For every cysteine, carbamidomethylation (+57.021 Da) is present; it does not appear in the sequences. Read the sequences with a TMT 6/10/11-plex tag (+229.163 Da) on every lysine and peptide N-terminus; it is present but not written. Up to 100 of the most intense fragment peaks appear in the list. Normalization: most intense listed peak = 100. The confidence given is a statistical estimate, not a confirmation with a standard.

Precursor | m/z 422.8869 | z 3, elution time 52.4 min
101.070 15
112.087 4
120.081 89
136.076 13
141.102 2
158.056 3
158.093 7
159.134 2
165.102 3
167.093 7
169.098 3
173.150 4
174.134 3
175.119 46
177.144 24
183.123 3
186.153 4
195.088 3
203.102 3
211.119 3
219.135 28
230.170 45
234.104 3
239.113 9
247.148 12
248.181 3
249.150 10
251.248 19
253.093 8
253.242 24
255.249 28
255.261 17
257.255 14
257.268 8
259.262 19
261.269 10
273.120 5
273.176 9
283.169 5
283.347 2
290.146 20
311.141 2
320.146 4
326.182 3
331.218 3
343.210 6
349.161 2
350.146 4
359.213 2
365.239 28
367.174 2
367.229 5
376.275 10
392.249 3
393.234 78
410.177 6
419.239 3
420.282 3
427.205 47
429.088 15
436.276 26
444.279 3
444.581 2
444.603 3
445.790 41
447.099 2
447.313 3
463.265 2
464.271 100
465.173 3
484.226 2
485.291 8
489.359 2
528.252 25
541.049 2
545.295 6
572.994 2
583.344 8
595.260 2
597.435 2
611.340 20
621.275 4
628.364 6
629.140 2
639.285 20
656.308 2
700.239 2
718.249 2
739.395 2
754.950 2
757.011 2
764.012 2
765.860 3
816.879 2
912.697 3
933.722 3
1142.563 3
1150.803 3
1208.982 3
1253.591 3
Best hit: YAFQTHDR
Estimated probability: 99%
Modified residues: only the fixed ones
Chemical formula: C54[13C]4H84N15[15N]O16
Calculated mass: 1265.6356 Da
Precursor mass error: +2.6 ppm
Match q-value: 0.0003
From protein: non-specific serine/threonine protein kinase (A0A3Q2DB85)
Measured neutral mass: 1265.639 Da
Residues the ladder does not order: none
Assignments:
101.070,Imm-Q
112.087,Imm-R-NH3
120.081,Imm-F
136.076,Imm-Y
158.093,y1-NH3
175.119,y1
211.119,int(TH-CO)
230.170,intact tag
239.113,int(TH)
253.093,int(HD)
273.120,y2-NH3
290.146,y2
320.146,y5-NH3^2
349.161,int(QTH-H2O)
365.239,a1
367.174,int(QTH)
393.234,b1
410.177,y3-NH3
427.205,y3
436.276,a2
464.271,b2
528.252,y4
583.344,a3
611.340,b3
639.285,y5-NH3
656.308,y5
739.395,b4

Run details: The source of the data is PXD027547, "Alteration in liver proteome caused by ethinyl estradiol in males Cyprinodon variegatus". The sample material stems from Cyprinodon variegatus. Sample details: run type: fraction series; material: liver; sex: male; TMT mix: 5 ethinyl estradiol 100 ng/L pools and 5 solvent control (DMSO) pools; time: 7 days exposure. The peptides result from digestion with trypsin. Spectrometer: LTQ Orbitrap Elite.